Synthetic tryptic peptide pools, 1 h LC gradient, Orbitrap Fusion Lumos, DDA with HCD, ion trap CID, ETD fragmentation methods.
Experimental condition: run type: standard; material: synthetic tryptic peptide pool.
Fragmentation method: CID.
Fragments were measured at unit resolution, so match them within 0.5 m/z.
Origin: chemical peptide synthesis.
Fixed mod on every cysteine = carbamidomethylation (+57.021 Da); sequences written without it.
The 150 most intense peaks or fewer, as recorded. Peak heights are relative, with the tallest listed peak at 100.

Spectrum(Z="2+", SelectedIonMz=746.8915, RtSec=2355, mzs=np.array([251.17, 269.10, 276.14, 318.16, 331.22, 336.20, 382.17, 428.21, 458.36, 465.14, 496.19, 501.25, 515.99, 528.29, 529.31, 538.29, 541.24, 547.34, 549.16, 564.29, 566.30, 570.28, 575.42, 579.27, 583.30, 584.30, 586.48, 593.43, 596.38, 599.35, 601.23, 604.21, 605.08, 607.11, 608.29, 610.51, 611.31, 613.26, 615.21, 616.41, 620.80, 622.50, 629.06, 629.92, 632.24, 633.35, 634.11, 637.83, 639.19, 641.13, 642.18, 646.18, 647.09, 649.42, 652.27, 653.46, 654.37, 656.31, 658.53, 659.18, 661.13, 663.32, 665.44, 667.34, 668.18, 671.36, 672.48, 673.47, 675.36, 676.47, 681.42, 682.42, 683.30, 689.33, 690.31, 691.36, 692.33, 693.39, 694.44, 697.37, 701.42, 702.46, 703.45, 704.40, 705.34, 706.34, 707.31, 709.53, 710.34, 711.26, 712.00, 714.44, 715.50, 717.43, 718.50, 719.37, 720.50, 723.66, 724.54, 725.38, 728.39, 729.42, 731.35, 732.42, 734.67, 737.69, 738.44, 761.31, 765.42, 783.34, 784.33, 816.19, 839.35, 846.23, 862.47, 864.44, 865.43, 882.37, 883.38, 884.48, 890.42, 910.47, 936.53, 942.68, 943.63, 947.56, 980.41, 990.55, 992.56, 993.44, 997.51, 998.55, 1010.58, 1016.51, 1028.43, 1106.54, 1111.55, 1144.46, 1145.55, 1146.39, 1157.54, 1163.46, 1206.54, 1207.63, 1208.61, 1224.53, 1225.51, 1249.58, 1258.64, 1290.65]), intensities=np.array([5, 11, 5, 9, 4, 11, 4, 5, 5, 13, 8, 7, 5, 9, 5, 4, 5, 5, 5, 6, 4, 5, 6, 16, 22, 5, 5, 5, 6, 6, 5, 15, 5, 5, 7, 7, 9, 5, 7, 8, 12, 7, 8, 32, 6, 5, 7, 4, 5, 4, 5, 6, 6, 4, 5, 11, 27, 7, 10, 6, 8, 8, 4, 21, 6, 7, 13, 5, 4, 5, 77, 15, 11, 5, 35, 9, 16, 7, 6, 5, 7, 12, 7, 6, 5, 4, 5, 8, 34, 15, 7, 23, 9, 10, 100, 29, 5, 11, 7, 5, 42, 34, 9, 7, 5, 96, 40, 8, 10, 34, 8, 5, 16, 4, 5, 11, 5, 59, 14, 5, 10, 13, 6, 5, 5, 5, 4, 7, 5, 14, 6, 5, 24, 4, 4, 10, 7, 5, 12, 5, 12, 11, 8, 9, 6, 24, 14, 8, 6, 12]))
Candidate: AYTFKVEASNLHL
P(correct): 0.99
Other contenders: n/a
Modifications: none; Chemical formula: C69H105N17O20; Calculated mass: 1491.7722 Da; Error: -2.5 ppm; Backbone bonds with an ion: 11 of 12; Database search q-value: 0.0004; Neutral mass: 1491.768 Da; Specificity: one end was not made by the enzyme
Interpreted peaks: y2 (269.10); y3 (382.17); y4 (496.19); y5 (583.30); y6 (654.37); y7 (783.34); y8 (882.37); y9 (1010.58); y10 (1157.54); y10(2+) (579.27); y11 (1258.64); y11(2+) (629.92); b3 (336.20); b5 (611.31); b6 (710.34); b7 (839.35); b8 (910.47); b9 (997.51); b10 (1111.55); b11 (1224.53); b12(2+) (681.42); y8-18 (864.44); y9-18 (992.56); y9-17 (993.44); b3-18 (318.16); b4-18 (465.14); b6-18 (692.33); b9-17 (980.41); b11-18 (1206.54); b11-17 (1207.63); prec-18(2+) (737.69); y5 M+1 (584.30); b6 M+1 (711.26); y7 M+1 (784.33); y8 M+1 (883.38); b11-17 M+1 (1208.61); b11 M+1 (1225.51)